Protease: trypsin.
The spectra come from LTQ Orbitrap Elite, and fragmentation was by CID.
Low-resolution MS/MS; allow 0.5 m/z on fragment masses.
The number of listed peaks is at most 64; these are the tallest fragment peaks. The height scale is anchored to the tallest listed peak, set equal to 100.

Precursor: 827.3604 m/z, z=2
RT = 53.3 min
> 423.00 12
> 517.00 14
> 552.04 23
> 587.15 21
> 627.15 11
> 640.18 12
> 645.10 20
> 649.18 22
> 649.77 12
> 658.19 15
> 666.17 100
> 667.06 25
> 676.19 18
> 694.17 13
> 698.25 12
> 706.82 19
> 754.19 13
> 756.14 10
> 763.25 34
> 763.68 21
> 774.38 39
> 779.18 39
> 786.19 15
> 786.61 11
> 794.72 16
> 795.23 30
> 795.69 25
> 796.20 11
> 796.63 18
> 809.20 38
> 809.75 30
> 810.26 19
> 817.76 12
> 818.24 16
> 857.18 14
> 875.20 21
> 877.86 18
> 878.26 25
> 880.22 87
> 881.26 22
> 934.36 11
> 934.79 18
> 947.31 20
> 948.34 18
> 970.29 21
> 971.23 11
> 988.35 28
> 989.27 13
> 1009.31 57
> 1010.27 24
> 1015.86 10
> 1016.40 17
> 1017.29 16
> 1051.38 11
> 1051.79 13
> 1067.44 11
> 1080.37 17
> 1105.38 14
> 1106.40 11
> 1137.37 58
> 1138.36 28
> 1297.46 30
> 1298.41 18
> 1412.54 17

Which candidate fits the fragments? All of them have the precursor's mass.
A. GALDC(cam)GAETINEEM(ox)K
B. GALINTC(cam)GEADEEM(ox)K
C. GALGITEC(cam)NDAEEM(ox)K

A - GALDC(cam)GAETINEEM(ox)K.

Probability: 99%
What each peak is: 423.00 y3+; 552.04 y4+; 666.17 y5+; 779.18 y6+; 880.22 y7+; 1009.31 y8+; 1080.37 y9+; 1137.37 y10+; 1297.46 y11+; 1412.54 y12+; 706.82 y12++; 763.25 y13++; 517.00 b5+; 645.10 b7+; 875.20 b9+; 988.35 b10+; 627.15 b7-H2O+; 756.14 b8-H2O+; 857.18 b9-H2O+; 970.29 b10-H2O+; 649.18 y11++ or y5-NH3+; 818.24 p-H2O++; 667.06 y5+ 13C; 881.26 y7+ 13C; 971.23 b10-H2O+ 13C; 989.27 b10+ 13C; 1010.27 y8+ 13C; 1138.36 y10+ 13C; 1298.41 y11+ 13C